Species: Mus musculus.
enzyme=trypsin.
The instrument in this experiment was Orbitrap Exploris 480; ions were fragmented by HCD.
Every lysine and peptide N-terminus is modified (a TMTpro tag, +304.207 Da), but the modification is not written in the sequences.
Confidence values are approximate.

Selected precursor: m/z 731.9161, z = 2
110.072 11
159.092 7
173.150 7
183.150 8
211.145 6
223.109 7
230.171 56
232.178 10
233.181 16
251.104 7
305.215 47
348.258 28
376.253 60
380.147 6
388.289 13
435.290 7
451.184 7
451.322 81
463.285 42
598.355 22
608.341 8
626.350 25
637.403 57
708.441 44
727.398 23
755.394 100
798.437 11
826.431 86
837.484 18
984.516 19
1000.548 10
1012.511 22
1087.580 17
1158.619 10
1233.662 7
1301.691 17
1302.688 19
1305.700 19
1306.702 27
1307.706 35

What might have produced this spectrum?
- ASYEAWK: 99%

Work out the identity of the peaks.
ion	m/z
y1 +K	451.32
y2 +W	637.40
y3 +A	708.44
y4 +E	837.48
y5 +Y	1000.55
y6 +S	1087.58
b1 +A	376.25
b2 +S	463.29
b3 +Y	626.35
b4 +E	755.39
b5 +A	826.43
b6 +W	1012.51
b3-H2O	608.34
a1	348.26
a2	435.29
a3	598.36
a4	727.40
a5	798.44
a6	984.52
SY-CO internal	223.11
SY internal	251.10
SYE internal	380.15
SYEA internal	451.18
immonium W	159.09
whole tag	305.22

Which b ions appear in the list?
b1, b2, b3, b4, b5 and b6.

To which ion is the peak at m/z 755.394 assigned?
The identity of the m/z 755.394 peak is b4: the first 4 residues (ASYE), charge 1+.

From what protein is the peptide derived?
E3 ubiquitin-protein ligase UBR4 (Ubr4, A2AN08), residues 4063 to 4069.